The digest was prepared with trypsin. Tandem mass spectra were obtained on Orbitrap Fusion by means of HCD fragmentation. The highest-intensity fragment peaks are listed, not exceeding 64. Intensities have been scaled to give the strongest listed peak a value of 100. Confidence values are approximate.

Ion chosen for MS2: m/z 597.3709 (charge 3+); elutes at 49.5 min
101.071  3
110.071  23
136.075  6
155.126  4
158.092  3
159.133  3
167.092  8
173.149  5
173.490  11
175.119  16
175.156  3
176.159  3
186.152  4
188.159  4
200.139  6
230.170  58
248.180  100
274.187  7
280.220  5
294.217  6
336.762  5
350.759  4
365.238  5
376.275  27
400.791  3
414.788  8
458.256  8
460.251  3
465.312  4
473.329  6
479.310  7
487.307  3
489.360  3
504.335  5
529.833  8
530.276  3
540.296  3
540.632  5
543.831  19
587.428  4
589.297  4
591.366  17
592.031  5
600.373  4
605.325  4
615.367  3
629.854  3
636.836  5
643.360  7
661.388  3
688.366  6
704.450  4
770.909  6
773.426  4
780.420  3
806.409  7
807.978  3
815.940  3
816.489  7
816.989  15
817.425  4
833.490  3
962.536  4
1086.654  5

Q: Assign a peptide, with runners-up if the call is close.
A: [+229.1629]-K[+229.1629]IQEEISQK[+229.1629] (firm)

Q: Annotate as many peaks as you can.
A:
  101.071 imm. Q
  230.170 tag ion
  294.217 b1(2+)
  350.759 b2(2+)
  376.275 y1
  414.788 b3(2+)
  479.310 b4(2+)
  487.307 y2-NH3
  504.335 y2
  543.831 b5(2+)
  587.428 b1
  591.366 y3
  600.373 b6(2+)
  704.450 y4
  833.490 y5
  962.536 y6
  1086.654 b5